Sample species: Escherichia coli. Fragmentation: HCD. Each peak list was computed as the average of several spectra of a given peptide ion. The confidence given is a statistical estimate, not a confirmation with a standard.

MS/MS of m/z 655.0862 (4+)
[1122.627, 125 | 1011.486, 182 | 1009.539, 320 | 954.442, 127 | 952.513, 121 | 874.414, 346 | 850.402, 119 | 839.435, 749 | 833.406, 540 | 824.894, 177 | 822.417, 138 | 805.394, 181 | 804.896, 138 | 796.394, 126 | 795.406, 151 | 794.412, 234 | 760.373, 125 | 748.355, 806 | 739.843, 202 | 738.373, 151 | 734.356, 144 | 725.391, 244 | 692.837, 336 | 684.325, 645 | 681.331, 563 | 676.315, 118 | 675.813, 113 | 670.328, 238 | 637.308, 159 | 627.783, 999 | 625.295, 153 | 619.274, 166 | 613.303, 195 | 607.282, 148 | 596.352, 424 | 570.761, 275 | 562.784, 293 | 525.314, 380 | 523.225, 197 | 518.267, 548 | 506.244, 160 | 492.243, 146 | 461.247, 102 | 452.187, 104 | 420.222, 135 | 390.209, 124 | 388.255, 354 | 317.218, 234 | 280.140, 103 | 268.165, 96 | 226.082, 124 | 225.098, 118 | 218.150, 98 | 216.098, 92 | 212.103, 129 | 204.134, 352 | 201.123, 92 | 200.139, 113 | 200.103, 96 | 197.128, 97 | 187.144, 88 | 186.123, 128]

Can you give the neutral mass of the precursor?
2616.316 Da = 4 × (m/z − 1.00728).

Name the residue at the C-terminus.
Lysine, i.e. K.

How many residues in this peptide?
Length: 23 residues.

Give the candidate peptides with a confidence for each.
VRNNEFNHENLQLGINEAHALGK
Conf.: 99%

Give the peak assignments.
186.123: y2-H2O+, 204.134: y2+, 280.140: internal AHA, 317.218: y3+, 388.255: y4+, 420.222: y8++, 452.187: internal NEAH, 506.244: b8++, 525.314: y5+, 562.784: y20++++, 570.761: b9++, 596.352: y6+, 613.303: b5+, 619.274: b10-NH3++, 627.783: b10++, 675.813: b11-NH3++, 676.315: b11-NH3++ M+1, 684.325: b11++, 725.391: y7+, 739.843: b12-NH3++, 748.355: b12++, 760.373: b6+, 804.896: b13++, 805.394: b13++ M+1, 822.417: y8-NH3+, 824.894: b14-NH3++, 833.406: b14++, 839.435: y8+, 874.414: b7+, 952.513: y9+, 1009.539: y10+, 1122.627: y11+